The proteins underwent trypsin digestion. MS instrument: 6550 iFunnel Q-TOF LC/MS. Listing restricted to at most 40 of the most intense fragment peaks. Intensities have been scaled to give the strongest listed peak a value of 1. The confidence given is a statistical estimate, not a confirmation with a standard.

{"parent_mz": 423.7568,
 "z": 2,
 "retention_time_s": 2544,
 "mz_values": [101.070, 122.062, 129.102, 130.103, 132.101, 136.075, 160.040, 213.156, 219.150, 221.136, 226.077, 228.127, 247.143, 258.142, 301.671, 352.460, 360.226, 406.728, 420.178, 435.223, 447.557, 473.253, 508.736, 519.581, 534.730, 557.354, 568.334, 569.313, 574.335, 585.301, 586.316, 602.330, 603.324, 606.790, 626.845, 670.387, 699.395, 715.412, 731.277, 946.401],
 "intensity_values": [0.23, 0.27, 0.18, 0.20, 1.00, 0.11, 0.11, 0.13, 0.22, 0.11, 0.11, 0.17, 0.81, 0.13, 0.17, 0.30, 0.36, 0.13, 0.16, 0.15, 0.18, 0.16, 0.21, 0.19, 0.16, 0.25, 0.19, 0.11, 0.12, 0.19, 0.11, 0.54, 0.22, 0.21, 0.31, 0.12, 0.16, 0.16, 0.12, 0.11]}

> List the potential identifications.
VFLQNLL
Certainty: fairly confident
Other candidates: none

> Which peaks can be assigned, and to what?
132.101 (y1) | 247.143 (b2) | 360.226 (b3) | 602.330 (b5) | 715.412 (b6) | 585.301 (b5-17) | 219.150 (a2) | 574.335 (a5) | 101.070 (Imm-Q)

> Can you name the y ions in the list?
y1.